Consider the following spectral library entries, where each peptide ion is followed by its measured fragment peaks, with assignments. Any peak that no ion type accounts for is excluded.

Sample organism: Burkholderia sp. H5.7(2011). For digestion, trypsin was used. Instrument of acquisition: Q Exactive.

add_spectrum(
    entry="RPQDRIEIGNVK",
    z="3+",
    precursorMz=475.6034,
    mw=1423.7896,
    peak_mz=np.array([129.10, 130.09, 147.11, 246.18, 327.18, 417.24, 448.24, 464.78, 469.93, 497.24, 504.78, 530.32, 533.29, 581.80, 590.31, 625.85, 634.84, 639.85]),
    abundance=np.array([37, 27, 27, 6, 5, 2, 12, 5, 7, 7, 6, 4, 17, 15, 100, 65, 8, 15]),
    annotation=["y1-H2O", "y1-NH3", "y1", "y2", "b5^2", "y4", "b7^2", "y8^2", "prec-NH3^3", "b4", "b8^2", "y5", "b9^2", "b10-NH3^2", "b10^2", "y11-H2O^2", "y11^2", "b11^2"]
)
Confidence: almost certain, 99%

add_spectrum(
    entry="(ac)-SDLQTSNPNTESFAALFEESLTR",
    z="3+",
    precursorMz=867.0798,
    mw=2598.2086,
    peak_mz=np.array([212.10, 227.07, 242.15, 276.17, 313.15, 330.17, 358.16, 476.28, 587.27, 605.33, 734.37, 881.44, 994.53, 1065.56, 1136.60, 1283.66, 1370.70, 1499.72]),
    abundance=np.array([17, 17, 19, 10, 8, 28, 56, 26, 19, 35, 54, 100, 53, 54, 30, 20, 30, 8]),
    annotation=["internal-NP", "b2-H2O", "internal-LQ", "y2", "internal-PNT", "a3", "b3", "y4", "b5", "y5", "y6", "y7", "y8", "y9", "y10", "y11", "y12", "y13"]
)
Confidence: almost certain, 99%

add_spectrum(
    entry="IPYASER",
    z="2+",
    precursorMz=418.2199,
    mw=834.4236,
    peak_mz=np.array([70.07, 84.05, 86.10, 102.06, 136.08, 158.09, 175.12, 183.15, 211.14, 233.13, 261.12, 332.16, 361.68, 391.19, 409.71, 462.23, 625.30, 722.35]),
    abundance=np.array([100, 3, 85, 3, 14, 4, 27, 12, 7, 36, 12, 5, 82, 11, 6, 60, 74, 34]),
    annotation=["Imm-P", "Imm-E-H2O", "Imm-L/I", "Imm-E", "Imm-Y", "y1-NH3", "y1", "a2", "b2", "internal-PY-CO", "internal-PY", "internal-PYA", "y6^2", "y3", "prec-NH3^2", "y4", "y5", "y6"]
)
Confidence: almost certain, 99%